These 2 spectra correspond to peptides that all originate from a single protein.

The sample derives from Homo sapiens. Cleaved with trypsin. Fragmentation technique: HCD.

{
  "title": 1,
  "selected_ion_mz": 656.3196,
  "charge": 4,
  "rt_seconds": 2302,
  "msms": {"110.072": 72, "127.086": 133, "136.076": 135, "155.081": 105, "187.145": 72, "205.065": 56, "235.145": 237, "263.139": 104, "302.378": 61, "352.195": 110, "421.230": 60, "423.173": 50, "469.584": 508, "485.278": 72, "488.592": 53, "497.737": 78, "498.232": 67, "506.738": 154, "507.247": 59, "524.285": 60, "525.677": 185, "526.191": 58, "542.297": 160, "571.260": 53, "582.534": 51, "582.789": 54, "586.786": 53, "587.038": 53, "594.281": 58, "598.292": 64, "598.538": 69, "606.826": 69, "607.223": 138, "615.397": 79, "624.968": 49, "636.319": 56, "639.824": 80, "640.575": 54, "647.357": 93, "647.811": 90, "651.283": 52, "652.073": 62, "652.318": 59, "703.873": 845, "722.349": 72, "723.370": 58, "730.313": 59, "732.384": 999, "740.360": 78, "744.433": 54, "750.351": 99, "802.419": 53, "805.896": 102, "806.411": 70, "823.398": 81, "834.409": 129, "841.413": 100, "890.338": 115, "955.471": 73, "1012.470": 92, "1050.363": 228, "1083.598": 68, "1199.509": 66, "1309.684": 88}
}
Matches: {"TIHTASETNGM[Oxidation]GPPEGGPQEAQLRK": "almost certain, 99%"}
Fragment assignments:
110.07  immonium H
127.09  internal GP-CO
155.08  internal GP
187.15  a2
205.07  internal GM[Oxidation]
352.20  b3
469.58  y13+++
485.28  y8++
488.59  y14+++
497.74  b10-H2O++
498.23  b10-NH3++
506.74  b10++
524.29  b5
542.30  y10++
571.26  b11-H2O++
606.83  y11++
615.40  y5
652.07  p-NH3++++
652.32  p-NH3++++ 13C
703.87  y13++
722.35  b7-H2O
723.37  y14-H2O++
732.38  y14++
740.36  b7
744.43  y6
805.90  y15++
823.40  b8-H2O
834.41  y16++
841.41  b8
1012.47  b10
1083.60  y10
1199.51  b12-NH3
1309.68  y12

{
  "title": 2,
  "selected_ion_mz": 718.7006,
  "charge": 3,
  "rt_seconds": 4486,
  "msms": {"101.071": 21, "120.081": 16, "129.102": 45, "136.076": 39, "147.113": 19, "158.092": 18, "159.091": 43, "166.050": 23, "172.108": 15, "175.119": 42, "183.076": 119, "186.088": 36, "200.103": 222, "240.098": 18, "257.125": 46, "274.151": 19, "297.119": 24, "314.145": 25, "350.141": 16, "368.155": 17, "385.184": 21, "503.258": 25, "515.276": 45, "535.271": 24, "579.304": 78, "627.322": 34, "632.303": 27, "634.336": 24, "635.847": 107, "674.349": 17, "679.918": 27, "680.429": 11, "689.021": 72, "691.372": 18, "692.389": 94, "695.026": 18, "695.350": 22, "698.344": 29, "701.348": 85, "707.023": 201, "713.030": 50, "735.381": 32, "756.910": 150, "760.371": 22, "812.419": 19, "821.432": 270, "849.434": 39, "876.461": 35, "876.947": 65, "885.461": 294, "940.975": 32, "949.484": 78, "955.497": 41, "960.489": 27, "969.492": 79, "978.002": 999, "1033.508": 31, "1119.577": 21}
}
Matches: {"AQGQQEELLQRLQEAQER": "almost certain, 99%"}
Fragment assignments:
101.07  immonium Q
158.09  y1-NH3
172.11  a2
175.12  y1
183.08  b2-NH3
186.09  internal QG
200.10  b2
240.10  b3-NH3
257.13  b3
314.15  internal QGQ
368.16  b4-NH3
385.18  b4
503.26  y4
515.28  y8++
579.30  y9++
632.30  y5
635.85  y10++
692.39  y11++
695.03  y17+++
713.03  p-NH3+++
756.91  y12++
812.42  y13-H2O++
821.43  y13++
876.46  y14-H2O++
876.95  y14-NH3++
885.46  y14++
940.98  y15-NH3++
949.48  y15++
969.49  y16-NH3++
978.00  y16++
1033.51  y17-NH3++

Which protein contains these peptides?
Serine/threonine-protein kinase MRCK gamma (CDC42BPG, Q6DT37).